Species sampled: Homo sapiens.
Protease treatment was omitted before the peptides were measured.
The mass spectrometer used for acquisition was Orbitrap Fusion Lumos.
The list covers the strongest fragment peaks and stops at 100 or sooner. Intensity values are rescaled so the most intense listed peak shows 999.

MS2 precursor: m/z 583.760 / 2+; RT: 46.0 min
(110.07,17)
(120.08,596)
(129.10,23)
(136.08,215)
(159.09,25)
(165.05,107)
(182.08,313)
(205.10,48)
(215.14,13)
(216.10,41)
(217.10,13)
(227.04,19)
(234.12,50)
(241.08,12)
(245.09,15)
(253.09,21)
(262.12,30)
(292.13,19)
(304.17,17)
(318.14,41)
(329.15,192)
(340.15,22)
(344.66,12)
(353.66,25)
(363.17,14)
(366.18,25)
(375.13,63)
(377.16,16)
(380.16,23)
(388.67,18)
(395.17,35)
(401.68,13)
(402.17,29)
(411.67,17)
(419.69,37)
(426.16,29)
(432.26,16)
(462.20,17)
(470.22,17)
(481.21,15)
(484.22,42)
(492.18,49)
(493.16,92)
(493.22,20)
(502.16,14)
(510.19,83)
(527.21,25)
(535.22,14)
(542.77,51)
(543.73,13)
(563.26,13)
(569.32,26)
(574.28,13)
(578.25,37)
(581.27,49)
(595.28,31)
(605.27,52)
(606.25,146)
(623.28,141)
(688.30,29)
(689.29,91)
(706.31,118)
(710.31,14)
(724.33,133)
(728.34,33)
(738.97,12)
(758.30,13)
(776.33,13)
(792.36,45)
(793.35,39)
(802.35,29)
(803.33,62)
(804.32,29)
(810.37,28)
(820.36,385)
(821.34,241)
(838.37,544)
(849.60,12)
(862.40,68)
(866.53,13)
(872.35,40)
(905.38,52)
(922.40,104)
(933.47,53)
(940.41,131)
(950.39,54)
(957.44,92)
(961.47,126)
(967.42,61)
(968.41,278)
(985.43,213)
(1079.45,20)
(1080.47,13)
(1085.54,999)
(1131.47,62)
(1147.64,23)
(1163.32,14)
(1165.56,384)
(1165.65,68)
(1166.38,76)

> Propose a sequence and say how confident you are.
#1 QEHDITNFY: near certain

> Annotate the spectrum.
110.07 (Imm-H); 120.08 (Imm-F); 136.08 (Imm-Y); 182.08 (y1); 215.14 (internal IT); 216.10 (internal TN); 234.12 (internal NF-CO); 241.08 (b2-NH3); 253.09 (internal HD); 262.12 (internal NF); 329.15 (y2); 353.66 (b6-H2O++); 363.17 (internal TNF); 366.18 (internal HDI); 377.16 (b3-H2O); 395.17 (b3); 419.69 (b7++); 426.16 (y3-NH3); 484.22 (b8-H2O++); 492.18 (b4-H2O); 493.16 (b4-NH3); 493.22 (b8++); 510.19 (b4); 527.21 (y4-NH3); 595.28 (a5); 605.27 (b5-H2O); 606.25 (b5-NH3); 623.28 (b5); 706.31 (b6-H2O); 724.33 (b6); 810.37 (a7); 820.36 (b7-H2O); 821.34 (b7-NH3); 838.37 (b7); 957.44 (a8); 967.42 (b8-H2O); 968.41 (b8-NH3); 985.43 (b8)

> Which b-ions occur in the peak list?
b3, b4, b5, b6, b7 and b8.

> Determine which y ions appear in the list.
y1 and y2.